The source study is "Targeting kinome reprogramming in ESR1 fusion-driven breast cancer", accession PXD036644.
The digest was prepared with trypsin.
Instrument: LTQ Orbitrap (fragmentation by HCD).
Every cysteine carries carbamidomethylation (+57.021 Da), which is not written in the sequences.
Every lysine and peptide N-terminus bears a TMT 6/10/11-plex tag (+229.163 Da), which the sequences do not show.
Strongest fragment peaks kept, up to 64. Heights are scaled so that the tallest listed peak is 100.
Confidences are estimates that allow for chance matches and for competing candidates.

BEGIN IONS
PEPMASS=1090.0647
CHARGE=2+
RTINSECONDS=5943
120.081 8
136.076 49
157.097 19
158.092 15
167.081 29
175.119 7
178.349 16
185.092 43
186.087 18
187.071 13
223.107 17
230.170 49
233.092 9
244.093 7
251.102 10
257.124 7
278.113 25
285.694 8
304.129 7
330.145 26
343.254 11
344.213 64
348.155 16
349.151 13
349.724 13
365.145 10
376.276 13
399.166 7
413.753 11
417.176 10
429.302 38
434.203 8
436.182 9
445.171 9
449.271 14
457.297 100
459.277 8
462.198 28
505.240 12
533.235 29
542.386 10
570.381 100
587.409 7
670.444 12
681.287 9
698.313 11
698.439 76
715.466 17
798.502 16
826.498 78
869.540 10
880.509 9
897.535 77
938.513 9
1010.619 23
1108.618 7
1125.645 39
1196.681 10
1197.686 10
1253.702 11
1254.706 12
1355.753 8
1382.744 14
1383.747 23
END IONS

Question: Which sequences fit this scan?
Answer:
- NIIQQAIDAGEVPSYNAF, probability 99%

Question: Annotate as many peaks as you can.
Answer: 120.081: imm. F, 136.076: imm. Y, 157.097: int. PS-CO, 158.092: int. NA-CO, 167.081: int. PS-H2O, 185.092: int. PS, 186.087: int. NA, 187.071: int. DA, 223.107: int. SY-CO, 230.170: intact tag, 233.092: int. SY-H2O, 244.093: int. DAG, 251.102: int. SY, 257.124: int. QQ, 278.113: int. YN, 330.145: int. PSY-H2O, 344.213: b1, 348.155: int. PSY, 349.151: int. YNA, 365.145: int. SYN, 429.302: a2, 436.182: int. SYNA, 457.297: b2, 462.198: int. PSYN, 533.235: int. PSYNA, 542.386: a3, 570.381: b3, 670.444: a4, 681.287: y6-NH3, 698.313: y6, 698.439: b4, 798.502: a5, 826.498: b5, 869.540: a6, 880.509: b6-NH3, 897.535: b6, 1010.619: b7, 1108.618: b8-NH3, 1125.645: b8, 1196.681: b9, 1197.686: b9+i, 1253.702: b10, 1254.706: b10+i, 1382.744: b11, 1383.747: b11+i

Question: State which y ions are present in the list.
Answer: y6.

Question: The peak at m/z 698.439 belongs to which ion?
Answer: m/z 698.439 represents b4, namely the first 4 residues (NIIQ), charge 1+.

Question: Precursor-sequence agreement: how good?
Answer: The computed m/z is 1090.0653; the error is therefore -0.5 ppm.